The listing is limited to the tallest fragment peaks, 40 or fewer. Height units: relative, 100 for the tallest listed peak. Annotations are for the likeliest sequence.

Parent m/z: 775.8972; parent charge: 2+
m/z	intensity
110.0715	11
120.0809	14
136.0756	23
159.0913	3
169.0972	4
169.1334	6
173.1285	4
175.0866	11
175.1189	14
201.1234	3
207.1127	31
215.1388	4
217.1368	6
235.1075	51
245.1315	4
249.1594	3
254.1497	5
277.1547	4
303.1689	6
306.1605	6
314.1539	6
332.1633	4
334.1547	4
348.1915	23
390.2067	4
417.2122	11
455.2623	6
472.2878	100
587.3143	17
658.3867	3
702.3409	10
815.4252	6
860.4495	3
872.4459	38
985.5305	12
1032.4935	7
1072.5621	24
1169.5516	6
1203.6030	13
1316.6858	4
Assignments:
136.0756 → Y immonium
173.1285 → SL-CO internal
175.1189 → y1
201.1234 → SL internal
207.1127 → a2
217.1368 → LM-CO internal
235.1075 → b2
245.1315 → LM internal
249.1594 → YL-CO internal
277.1547 → YL internal
314.1539 → LMS-H2O internal
332.1633 → LMS internal
348.1915 → b3
455.2623 → y4-NH3
472.2878 → y4
587.3143 → y5
702.3409 → y6
815.4252 → y7
872.4459 → y8
985.5305 → y9
1072.5621 → y10
1203.6030 → y11
1316.6858 → y12
What it could be:
1. AYLMSLGIDDPVTR (99%)
Modifications: none; Calculated mass: 1549.7810 Da; Mass error: -0.8 ppm; Bond coverage: 10 of 13; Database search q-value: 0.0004; Stretches of unproven order: A1-Y2, P11-T13

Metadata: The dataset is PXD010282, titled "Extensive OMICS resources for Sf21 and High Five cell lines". Species in the dataset: Spodoptera frugiperda and Trichoplusia ni. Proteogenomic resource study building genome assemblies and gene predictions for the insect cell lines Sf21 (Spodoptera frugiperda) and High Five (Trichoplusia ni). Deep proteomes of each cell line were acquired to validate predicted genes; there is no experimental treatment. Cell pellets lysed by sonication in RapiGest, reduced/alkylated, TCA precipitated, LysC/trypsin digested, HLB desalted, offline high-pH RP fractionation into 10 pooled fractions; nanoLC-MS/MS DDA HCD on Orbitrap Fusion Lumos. Conditions of this sample: strain: Sf21; material: cells; extract: tryptic peptides, high pH reversed-phase prefractionated; method: MaxQuant Andromeda peak list, HCD FTMS. The proteins were cleaved with trypsin. Fragments with a clear isotope pattern were recalculated as singly charged ions.